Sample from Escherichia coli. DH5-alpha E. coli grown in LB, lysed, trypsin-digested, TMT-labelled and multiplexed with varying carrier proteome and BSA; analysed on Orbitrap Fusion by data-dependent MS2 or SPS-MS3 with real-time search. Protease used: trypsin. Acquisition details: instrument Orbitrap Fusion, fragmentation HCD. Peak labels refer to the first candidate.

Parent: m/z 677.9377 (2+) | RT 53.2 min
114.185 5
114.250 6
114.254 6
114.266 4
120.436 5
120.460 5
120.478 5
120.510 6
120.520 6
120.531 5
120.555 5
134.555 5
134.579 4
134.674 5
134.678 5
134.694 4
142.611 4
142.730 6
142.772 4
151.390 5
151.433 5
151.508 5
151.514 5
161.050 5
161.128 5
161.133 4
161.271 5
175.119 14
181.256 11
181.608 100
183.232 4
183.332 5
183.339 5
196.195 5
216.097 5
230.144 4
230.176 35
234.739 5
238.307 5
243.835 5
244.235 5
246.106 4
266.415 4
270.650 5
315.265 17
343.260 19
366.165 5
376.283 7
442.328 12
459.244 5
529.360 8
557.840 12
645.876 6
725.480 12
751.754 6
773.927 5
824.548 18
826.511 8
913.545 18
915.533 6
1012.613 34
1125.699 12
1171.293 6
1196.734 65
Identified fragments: y1 = 175.119; y8 = 826.511; y9 = 913.545; y10 = 1012.613; b1 = 343.260; b2 = 442.328; b3 = 529.360; b5 = 725.480; b6 = 824.548; a1 = 315.265
Best candidate: [TMT6plex]-IVSPVVIGSVR
Posterior probability: 0.99
Mods: a TMT 6/10/11-plex tag on the N-terminus; Theoretical neutral mass: 1353.8547 Da; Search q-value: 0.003; Taxon: Escherichia coli; Neutral mass: 1353.861 Da; Specificity: one end was not made by the enzyme; Order not shown by the fragments: P4-V5, I7-V10